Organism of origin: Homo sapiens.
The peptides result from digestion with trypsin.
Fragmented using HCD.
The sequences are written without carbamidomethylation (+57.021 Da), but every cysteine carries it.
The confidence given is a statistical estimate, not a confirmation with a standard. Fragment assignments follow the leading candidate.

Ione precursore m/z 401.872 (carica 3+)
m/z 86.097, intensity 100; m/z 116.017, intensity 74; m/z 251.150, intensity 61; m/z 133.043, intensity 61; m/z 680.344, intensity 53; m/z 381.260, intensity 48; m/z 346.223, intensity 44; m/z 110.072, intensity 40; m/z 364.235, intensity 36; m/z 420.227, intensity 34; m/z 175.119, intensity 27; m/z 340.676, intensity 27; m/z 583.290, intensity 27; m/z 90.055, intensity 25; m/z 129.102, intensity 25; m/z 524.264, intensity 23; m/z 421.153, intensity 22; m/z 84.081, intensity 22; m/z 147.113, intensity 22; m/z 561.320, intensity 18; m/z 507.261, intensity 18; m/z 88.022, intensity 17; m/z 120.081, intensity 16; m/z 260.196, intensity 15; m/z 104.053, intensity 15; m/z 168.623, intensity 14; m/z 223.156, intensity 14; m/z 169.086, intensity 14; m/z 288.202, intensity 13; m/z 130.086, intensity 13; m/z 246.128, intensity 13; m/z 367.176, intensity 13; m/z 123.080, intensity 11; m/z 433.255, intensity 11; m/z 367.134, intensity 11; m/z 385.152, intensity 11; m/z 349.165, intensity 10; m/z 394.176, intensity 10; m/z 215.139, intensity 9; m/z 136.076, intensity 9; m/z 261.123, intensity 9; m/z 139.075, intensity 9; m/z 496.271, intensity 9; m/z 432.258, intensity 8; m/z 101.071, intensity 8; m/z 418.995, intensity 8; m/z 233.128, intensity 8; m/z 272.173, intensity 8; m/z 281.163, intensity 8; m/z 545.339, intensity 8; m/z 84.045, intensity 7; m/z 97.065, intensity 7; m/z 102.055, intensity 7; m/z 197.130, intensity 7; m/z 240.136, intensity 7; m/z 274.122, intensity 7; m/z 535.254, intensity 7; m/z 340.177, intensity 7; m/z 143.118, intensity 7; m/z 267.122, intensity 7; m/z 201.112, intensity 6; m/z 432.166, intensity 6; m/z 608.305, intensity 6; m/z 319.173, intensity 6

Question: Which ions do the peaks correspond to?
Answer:
- 84.081: Imm-K-17
- 86.097: Imm-L/I
- 110.072: Imm-H
- 129.102: y1-18
- 130.086: y1-17
- 133.043: Imm-C(cam)
- 136.076: Imm-Y
- 147.113: y1
- 223.156: a2
- 233.128: internal PY-28
- 246.128: internal LC-28
- 251.150: b2
- 260.196: y2
- 261.123: internal PY
- 274.122: internal LC
- 340.676: y5(2+)
- 346.223: b3-18
- 364.235: b3
- 420.227: y3
- 421.153: internal CPY
- 496.271: a4
- 524.264: b4
- 583.290: y4
- 680.344: y5

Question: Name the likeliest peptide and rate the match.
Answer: HLLCPYCLK (near certain)

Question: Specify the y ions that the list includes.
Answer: y1, y2, y3, y4 and y5.